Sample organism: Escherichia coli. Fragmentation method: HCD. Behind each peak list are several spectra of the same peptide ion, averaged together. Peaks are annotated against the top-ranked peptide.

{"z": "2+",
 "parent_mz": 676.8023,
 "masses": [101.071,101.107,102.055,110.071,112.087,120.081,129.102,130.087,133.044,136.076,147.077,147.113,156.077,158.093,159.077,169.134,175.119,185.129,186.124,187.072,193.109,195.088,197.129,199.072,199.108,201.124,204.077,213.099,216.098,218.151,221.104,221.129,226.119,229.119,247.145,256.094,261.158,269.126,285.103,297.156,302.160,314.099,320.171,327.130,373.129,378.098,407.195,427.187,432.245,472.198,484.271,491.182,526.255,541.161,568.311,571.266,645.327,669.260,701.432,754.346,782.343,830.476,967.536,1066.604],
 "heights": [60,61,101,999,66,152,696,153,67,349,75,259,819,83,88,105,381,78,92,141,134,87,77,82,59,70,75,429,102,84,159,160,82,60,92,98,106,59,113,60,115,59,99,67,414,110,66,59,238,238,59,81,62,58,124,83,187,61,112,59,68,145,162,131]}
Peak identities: y1 +H (156.077), y2 +G (213.099), y3 +C[+57.0215] (373.129), y4 +V (472.198), y5 +V (571.266), b3 +KYD (407.195), b5 +M[+15.9949]D (669.260), b6 +L (782.343), y2-H2O (195.088), a1 (101.107), a6 (754.346), DM[+15.9949]D internal (378.098), DM[+15.9949]DL internal (491.182), YDM[+15.9949]D internal (541.161), immonium H (110.071), immonium C(cam) (133.044), immonium Y (136.076)
Sequences that fit:
#1 KYDM[+15.9949]DLVVC[+57.0215]GH (firm, 99%)
Modifications: oxidation on M4 and carbamidomethylation on C9
Calculated mass: 1351.5901 Da
Backbone bonds with an ion: 7 of 10